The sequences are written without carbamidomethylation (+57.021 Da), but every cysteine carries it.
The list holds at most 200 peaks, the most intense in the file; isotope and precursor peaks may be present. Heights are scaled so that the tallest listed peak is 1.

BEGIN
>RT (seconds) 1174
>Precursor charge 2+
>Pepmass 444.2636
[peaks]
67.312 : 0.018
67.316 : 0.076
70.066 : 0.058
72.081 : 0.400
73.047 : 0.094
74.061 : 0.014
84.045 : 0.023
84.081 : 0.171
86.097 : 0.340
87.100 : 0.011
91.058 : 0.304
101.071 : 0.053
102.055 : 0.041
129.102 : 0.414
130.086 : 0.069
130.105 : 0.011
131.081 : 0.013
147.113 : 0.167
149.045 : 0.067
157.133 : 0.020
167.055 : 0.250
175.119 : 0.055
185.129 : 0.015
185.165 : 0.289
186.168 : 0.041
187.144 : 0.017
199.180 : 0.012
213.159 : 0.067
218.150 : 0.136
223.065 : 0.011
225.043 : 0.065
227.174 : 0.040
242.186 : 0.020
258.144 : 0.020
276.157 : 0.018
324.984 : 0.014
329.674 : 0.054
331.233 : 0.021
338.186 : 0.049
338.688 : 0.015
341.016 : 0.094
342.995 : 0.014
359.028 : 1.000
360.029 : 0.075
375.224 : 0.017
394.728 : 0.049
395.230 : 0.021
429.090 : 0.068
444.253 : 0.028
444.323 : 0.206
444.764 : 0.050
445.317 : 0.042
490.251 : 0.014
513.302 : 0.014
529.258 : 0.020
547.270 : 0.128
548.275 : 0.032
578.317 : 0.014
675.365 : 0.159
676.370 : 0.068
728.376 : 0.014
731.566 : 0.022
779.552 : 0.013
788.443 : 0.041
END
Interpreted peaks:
mz,ion
147.113,y(1) +K
276.157,y(2) +E
375.224,y(3) +V
490.251,y(4) +D
547.270,y(5) +G
675.365,y(6) +K
338.186,y(6)++
788.443,y(7) +L
394.728,y(7)++
213.159,b(2) +VL
513.302,b(5) +KGD
129.102,y(1)-H2O
130.086,y(1)-NH3
258.144,y(2)-H2O
529.258,y(5)-H2O
329.674,y(6)-NH3++
185.165,a(2)
72.081,imm(V)
84.045,imm(E-H2O)
84.081,imm(K-NH3)
86.097,imm(L/I)
102.055,imm(E)
87.100,imm(L/I) isotope
130.105,y(1)-H2O isotope
186.168,a(2) isotope
338.688,y(6)++ isotope
395.230,y(7)++ isotope
548.275,y(5) isotope
676.370,y(6) isotope
Candidate: VLKGDVEK
Match confidence: very strong, 99%
Mods: none; Chemical formula: C39H70N10O13; Theoretical neutral mass: 886.5124 Da; Mass error: +0.3 ppm; Bond coverage: 7 of 7; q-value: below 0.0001; Source protein: Actin-related protein 2 (ACTR2, P61160); Protein positions: 329-336; Species: Homo sapiens

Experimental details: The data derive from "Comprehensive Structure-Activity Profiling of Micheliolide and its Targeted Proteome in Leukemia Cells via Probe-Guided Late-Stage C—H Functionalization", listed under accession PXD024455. Origin (species): Homo sapiens. Sample details: strain: M9-ENL1; material: cell lysate; extract: neutravidin pull-down with biotinylated micheliolide probe. The sample was digested using trypsin. Tandem mass spectra were obtained on Q Exactive Plus by means of HCD fragmentation.